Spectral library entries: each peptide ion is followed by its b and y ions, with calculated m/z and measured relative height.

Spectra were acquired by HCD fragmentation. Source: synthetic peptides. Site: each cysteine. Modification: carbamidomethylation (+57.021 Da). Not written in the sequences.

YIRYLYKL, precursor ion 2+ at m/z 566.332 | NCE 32
132.102 16 y1
260.197 22 y2
277.155 3 b2
423.260 6 y3
433.256 11 b3
596.319 11 b4
709.403 52 b5
855.509 10 y6
872.466 100 b6
1000.561 14 b7

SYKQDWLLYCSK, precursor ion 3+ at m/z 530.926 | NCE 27
147.113 2 y1
234.145 7 y2
251.103 5 b2
279.123 2 y4++
335.665 11 y5++
379.198 1 b3
392.207 2 y6++
394.175 22 y3
404.685 16 b6++
461.227 6 b7++
507.256 3 b4
557.239 70 y4
622.283 14 b5
670.323 100 y5
670.837 9 y10++
752.369 1 y11++
783.407 23 y6
808.362 34 b6
921.446 16 b7
1034.531 1 b8

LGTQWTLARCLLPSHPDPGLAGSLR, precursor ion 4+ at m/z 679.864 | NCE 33
171.113 12 b2
175.119 8 y1
272.160 4 b3
288.203 1 y2
375.235 1 y3
385.730 21 y8++
400.219 2 b4
432.257 8 y4
443.243 1 y9++
491.769 9 y10++
503.294 10 y5
560.299 6 y11++
594.303 1 b10++
639.676 4 y18+++
652.341 12 y13++
673.399 7 y7
677.370 6 y19+++
708.883 2 y14++
711.053 15 y20+++
770.452 100 y8
773.079 25 y21+++
781.407 1 b22+++
810.418 7 b23+++
815.766 8 y22+++
845.441 1 y16++
849.448 5 y23+++
868.455 14 y24+++
885.479 6 y9
982.532 35 y10
1015.552 5 y19++
1066.076 2 y20++
1187.599 2 b10
1206.623 2 y12
1300.683 5 b11
1303.675 4 y13

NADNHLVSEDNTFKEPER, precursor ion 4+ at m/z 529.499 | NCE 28
175.119 5 y1
186.087 7 b2
329.680 1 y5++
333.154 1 b6++
401.214 16 y3
403.214 3 y6++
451.209 7 y11+++
453.738 3 y7++
484.232 1 y12+++
510.759 13 y8++
530.257 30 y4
552.216 3 b5
567.613 10 y14+++
568.273 26 y9++
605.627 13 y15+++
632.794 19 y10++
643.969 51 y16+++
647.626 3 b17+++
658.352 12 y5
665.300 5 b6
667.648 43 y17+++
676.310 100 y11++
725.844 31 y12++
782.386 10 y13++
805.420 5 y6
850.916 1 y14++
906.468 1 y7